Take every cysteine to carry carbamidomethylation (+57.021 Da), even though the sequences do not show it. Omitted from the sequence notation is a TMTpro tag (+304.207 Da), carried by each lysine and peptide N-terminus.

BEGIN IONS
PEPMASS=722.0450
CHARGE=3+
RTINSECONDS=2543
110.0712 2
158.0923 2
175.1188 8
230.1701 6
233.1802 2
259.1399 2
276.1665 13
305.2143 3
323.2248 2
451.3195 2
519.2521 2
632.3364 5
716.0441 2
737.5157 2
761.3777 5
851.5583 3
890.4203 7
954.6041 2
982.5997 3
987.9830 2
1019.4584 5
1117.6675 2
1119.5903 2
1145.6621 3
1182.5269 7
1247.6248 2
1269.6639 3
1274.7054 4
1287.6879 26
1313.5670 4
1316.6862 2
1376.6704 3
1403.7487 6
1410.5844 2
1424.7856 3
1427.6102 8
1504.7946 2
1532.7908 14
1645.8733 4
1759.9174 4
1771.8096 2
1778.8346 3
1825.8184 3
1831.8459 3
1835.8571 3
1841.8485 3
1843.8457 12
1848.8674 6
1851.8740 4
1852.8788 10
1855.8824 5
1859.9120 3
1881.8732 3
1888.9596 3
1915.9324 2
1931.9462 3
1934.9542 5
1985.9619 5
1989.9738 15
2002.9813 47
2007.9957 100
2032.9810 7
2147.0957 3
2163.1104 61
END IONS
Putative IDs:
  KNMYEEEINETR (firm)
Chemical formula: C80[13C]14H152N20[15N]4O31S
Precursor error: +0.2 ppm
Matched intensity: 26%
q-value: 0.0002
Measured neutral mass: 2163.113 Da
Matched peaks:
y1 +R: 175.1188
y2 +T: 276.1665
y4 +NE: 519.2521
y5 +I: 632.3364
y6 +E: 761.3777
y7 +E: 890.4203
y8 +E: 1019.4584
y9 +Y: 1182.5269
y10 +M: 1313.5670
y11 +N: 1427.6102
b1 +K: 737.5157
b2 +N: 851.5583
b3 +M: 982.5997
b4 +Y: 1145.6621
b5 +E: 1274.7054
b6 +E: 1403.7487
b7 +E: 1532.7908
b8 +I: 1645.8733
b9 +N: 1759.9174
b10 +E: 1888.9596
y1-NH3: 158.0923
y2-NH3: 259.1399
y11-NH3: 1410.5844
a3: 954.6041
a4: 1117.6675
a7: 1504.7946
parent-H2O+++: 716.0441
cleaved tag: 305.2143

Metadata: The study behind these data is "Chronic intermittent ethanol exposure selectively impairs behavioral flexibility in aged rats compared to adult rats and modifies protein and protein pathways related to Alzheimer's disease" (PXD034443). The sample was prepared from Rattus norvegicus. Sample details: material: hippocampus; time: young adult (8 weeks old at start); tmt mix: ethanol gavage and water gavage rats; fraction: 22. Digestion of the proteins employed trypsin. What were the spectra measured on? Q Exactive HF.